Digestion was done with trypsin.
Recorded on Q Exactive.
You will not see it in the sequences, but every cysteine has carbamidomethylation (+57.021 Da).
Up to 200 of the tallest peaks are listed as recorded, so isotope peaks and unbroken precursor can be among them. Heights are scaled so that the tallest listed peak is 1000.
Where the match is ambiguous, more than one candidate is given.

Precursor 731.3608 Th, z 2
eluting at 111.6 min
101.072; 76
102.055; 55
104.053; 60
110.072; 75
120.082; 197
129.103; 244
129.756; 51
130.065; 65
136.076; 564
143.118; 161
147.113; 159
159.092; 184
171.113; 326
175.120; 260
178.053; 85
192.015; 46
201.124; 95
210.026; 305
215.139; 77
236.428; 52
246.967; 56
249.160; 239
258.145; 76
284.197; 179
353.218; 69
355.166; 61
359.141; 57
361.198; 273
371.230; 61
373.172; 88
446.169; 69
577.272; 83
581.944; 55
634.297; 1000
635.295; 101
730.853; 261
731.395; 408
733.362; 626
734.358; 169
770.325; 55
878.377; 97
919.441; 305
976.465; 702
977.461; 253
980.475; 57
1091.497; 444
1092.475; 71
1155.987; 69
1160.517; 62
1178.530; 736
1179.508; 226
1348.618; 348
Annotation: E immonium (102.055), a2 (143.118), W immonium (159.092), b2 (171.113), y1 (175.120), internal LS (201.124), internal GLS (258.145), b3 (284.197), b4-H2O (353.218), y2 (361.198), b4 (371.230), internal GLSN(+0.98) (373.172), internal SN(+0.98)GW (446.169), y4 (577.272), y5 (634.297), y5 isotope (635.295), y6 (733.362), y7 (919.441), y8 (976.465), y8 isotope (977.461), y9 (1091.497), y10-H2O (1160.517), y10 (1178.530), y12 (1348.618)
Proposed peptide: IGLSN(+0.98)GWVGSEWR
How sure: secure
Also possible: -
Theoretical neutral mass: 1460.7048 Da
Mass error: +1.5 ppm
Bond coverage: 11 of 12
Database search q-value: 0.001
Precursor neutral mass: 1460.707 Da